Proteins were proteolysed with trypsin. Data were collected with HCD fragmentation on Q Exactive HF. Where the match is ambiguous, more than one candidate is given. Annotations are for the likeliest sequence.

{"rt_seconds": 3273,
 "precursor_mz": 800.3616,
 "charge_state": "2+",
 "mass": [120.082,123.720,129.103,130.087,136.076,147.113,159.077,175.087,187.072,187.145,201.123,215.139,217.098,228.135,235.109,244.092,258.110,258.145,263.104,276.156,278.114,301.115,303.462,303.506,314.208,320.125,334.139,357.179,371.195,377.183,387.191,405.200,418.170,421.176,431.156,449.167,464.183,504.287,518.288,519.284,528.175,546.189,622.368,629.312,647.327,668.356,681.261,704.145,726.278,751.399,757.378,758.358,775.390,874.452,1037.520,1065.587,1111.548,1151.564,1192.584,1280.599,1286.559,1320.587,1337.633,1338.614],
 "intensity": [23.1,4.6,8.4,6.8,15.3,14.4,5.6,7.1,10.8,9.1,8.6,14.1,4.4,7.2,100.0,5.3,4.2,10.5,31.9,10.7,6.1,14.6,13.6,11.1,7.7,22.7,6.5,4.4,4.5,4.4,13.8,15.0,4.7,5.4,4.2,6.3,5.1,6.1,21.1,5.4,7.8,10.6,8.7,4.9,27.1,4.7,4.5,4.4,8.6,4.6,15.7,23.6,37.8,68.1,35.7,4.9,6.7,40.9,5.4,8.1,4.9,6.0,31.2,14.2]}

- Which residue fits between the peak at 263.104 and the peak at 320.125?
  It works out to 57.021, which fits glycine (G) (residue mass 57.021).

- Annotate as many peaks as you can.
    147.113 y1
  276.156 y2
  405.200 y3
  518.288 y4
  647.327 y5
  775.390 y6
  874.452 y7
  1037.520 y8
  1151.564 y9
  1280.599 y10
  1337.633 y11
  263.104 b2
  320.125 b3
  449.167 b4
  726.278 b6
  129.103 y1-18
  130.087 y1-17
  258.145 y2-18
  387.191 y3-18
  629.312 y5-18
  757.378 y6-18
  758.358 y6-17
  1320.587 y11-17
  431.156 b4-18
  546.189 b5-17
  235.109 a2
  421.176 a4
  159.077 int. GE-28
  187.072 int. GE
  228.135 int. VQ
  244.092 int. EN
  258.110 int. QE
  278.114 int. NY
  301.115 int. GEN
  334.139 int. FGE
  357.179 int. VQE
  371.195 int. QEL
  377.183 int. NYV
  464.183 int. GENY
  120.082 imm(F)
  136.076 imm(Y)

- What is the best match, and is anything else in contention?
  DFGENYVQELEEK
Confidence: 99%

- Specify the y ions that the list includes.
  y1, y2, y3, y4, y5, y6, y7, y8, y9, y10 and y11.

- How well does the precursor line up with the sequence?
  The deviation from the calculated m/z of 800.3623 is -0.9 ppm.